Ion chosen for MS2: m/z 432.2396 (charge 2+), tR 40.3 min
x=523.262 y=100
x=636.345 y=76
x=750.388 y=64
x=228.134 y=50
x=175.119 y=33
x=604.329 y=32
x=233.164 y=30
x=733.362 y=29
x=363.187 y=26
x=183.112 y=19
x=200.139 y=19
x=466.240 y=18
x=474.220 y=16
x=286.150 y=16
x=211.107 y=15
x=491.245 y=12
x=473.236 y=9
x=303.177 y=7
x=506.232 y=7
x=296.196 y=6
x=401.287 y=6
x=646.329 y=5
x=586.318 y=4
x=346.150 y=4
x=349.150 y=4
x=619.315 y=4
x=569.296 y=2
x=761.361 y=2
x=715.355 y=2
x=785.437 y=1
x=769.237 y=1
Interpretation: INIGYQR
Confidence in the match: very strong, 99%
Elemental formula: C38H62N12O11
Error: -1.7 ppm
Explained intensity: 71%
Bond coverage: 6 of 6
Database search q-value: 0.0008
Measured neutral mass: 862.465 Da
Cleavage: one end was not made by the enzyme
Order not fixed by the main ion series: none
Peak annotations: y1 175.12, y2 303.18, y3 466.24, y4 523.26, y5 636.35, y6 750.39, b2 228.13, y2-NH3 286.15, y4-NH3 506.23, y5-NH3 619.32, y6-NH3 733.36, b2-NH3 211.11, a2 200.14, int. GYQ 349.15

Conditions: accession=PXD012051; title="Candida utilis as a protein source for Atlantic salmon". Source organism: Salmo salar. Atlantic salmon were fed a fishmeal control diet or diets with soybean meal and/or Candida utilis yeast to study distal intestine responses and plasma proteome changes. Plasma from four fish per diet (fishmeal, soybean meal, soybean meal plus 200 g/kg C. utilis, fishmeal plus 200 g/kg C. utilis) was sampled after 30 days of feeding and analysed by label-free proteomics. Experimental condition: material: blood plasma. Peptides were generated by digestion with trypsin. Instrument of acquisition: Q Exactive.